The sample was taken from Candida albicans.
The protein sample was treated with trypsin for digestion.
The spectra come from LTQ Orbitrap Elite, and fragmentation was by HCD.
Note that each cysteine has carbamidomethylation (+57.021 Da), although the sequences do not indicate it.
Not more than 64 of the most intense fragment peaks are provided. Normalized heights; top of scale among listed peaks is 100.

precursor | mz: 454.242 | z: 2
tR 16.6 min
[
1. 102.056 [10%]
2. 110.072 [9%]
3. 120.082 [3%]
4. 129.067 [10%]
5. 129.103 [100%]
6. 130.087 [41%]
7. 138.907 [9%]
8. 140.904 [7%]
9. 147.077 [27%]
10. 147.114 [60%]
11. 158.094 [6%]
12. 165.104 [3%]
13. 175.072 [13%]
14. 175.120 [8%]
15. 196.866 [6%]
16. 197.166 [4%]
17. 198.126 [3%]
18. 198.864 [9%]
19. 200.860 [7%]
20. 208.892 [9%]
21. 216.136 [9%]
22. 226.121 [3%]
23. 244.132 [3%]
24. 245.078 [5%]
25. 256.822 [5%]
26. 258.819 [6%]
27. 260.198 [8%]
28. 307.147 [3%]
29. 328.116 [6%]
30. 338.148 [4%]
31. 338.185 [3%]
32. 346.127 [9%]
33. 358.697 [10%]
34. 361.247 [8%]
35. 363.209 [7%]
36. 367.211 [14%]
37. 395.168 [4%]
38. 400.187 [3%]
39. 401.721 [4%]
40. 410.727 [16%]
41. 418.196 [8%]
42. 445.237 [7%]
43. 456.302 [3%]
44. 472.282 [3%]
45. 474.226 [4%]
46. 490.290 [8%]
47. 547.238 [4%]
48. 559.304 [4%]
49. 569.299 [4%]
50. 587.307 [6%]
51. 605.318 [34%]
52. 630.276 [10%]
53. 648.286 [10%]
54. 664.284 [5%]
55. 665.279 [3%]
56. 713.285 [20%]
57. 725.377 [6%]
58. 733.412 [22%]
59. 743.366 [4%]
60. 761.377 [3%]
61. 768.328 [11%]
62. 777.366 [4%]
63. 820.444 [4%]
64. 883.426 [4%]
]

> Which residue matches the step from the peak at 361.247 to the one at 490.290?
The gap is 129.043, which matches glutamate (E), residue mass 129.043.

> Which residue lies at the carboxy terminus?
K, that is, lysine.

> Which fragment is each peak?
147.114 → y1
260.198 → y2
361.247 → y3
490.290 → y4
605.318 → y5
733.412 → y6
367.211 → y6²⁺
820.444 → y7
410.727 → y7²⁺
175.072 → b2
418.196 → b4
547.238 → b5
648.286 → b6
761.377 → b7
129.103 → y1-H2O
130.087 → y1-NH3
472.282 → y4-H2O
587.307 → y5-H2O
358.697 → y6-NH3²⁺
401.721 → y7-H2O²⁺
400.187 → b4-H2O
630.276 → b6-H2O
743.366 → b7-H2O
147.077 → a2
445.237 → p-H2O²⁺
198.126 → int SK-H2O
216.136 → int SK
244.132 → int KD
245.078 → int DE
328.116 → int DET-H2O
346.127 → int DET
474.226 → int KDET
102.056 → imm. E

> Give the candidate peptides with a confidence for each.
SSKDETIK
Chance of being right: 99%

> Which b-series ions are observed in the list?
b2, b4, b5, b6 and b7.